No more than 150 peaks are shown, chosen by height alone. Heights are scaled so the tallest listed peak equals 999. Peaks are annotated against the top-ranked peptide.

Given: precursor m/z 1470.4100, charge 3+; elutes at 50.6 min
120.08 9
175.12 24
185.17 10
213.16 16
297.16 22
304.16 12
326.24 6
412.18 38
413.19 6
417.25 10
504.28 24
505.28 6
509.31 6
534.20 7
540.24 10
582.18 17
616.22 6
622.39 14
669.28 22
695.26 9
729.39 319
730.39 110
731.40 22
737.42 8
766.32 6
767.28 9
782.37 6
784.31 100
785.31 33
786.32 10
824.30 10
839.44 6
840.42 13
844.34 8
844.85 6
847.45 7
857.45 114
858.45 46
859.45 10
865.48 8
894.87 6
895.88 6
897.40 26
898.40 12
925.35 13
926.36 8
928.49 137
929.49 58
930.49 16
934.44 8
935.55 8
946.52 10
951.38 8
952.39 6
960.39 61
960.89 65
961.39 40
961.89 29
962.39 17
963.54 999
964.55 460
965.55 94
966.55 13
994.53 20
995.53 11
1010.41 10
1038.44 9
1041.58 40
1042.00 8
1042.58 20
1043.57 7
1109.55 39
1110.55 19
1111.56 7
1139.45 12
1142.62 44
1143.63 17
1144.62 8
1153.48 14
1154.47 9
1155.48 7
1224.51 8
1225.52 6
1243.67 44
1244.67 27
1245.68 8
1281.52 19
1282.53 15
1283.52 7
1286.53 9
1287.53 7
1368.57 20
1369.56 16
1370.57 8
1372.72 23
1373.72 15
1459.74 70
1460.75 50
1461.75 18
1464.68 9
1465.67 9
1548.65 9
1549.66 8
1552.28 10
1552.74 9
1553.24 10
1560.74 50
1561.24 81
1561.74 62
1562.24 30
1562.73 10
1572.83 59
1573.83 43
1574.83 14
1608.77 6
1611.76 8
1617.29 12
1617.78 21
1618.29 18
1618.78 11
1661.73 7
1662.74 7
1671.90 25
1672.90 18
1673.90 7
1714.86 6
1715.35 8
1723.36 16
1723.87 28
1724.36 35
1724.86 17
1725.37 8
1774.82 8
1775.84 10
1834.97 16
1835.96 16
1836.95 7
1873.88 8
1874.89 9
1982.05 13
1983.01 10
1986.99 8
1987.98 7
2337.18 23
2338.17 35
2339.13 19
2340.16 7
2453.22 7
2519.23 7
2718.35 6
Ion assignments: 120.08 -> Imm-F; 175.12 -> y1; 185.17 -> int VL-CO; 213.16 -> int VL; 297.16 -> int PAQ; 304.16 -> y2; 326.24 -> int VLL; 412.18 -> int PAQD; 413.19 -> int PAQD 13C; 417.25 -> y3; 504.28 -> y4; 505.28 -> y4 13C; 540.24 -> int PAQDQ; 669.28 -> int PAQDQE; 729.39 -> y6; 730.39 -> y6 13C; 731.40 -> y6 13C2; 839.44 -> y7-H2O; 840.42 -> y7-NH3; 857.45 -> y7; 858.45 -> y7 13C; 928.49 -> y8; 929.49 -> y8 13C; 930.49 -> y8 13C2; 1041.58 -> y9; 1042.58 -> y9 13C; 1142.62 -> y10; 1143.63 -> y10 13C; 1144.62 -> y10 13C2; 1243.67 -> y11; 1244.67 -> y11 13C; 1245.68 -> y11 13C2; 1372.72 -> y12; 1373.72 -> y12 13C; 1459.74 -> y13; 1460.75 -> y13 13C; 1461.75 -> y13 13C2; 1560.74 -> y27++; 1561.24 -> y27++ 13C; 1561.74 -> y27++ 13C2; 1562.24 -> y27++ 13C3; 1572.83 -> y14; 1573.83 -> y14 13C; 1574.83 -> y14 13C2; 1608.77 -> y28-NH3++; 1617.29 -> y28++; 1671.90 -> y15; 1672.90 -> y15 13C; 1673.90 -> y15 13C2; 1714.86 -> y30-NH3++; 1715.35 -> y30-NH3++ 13C; 1723.36 -> y30++; 1723.87 -> y30++ 13C; 1724.36 -> y30++ 13C2; 1724.86 -> y30++ 13C3; 1834.97 -> y16; 1835.96 -> y16 13C; 1836.95 -> y16 13C2; 2337.18 -> y20; 2338.17 -> y20 13C
Sequences that fit:
* (carb)-FEAIGFQKVLLPAQDQEDPEEFYVLSETTLAQPQSLER (90%)
Precursor mass error: +7.5 ppm; Backbone bonds with an ion: 19 of 37; From protein: UBX domain-containing protein 6 (UBXN6, Q9BZV1); Observed mass: 4408.208 Da

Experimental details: Sample: Homo sapiens. For these spectra the fragmentation method was HCD.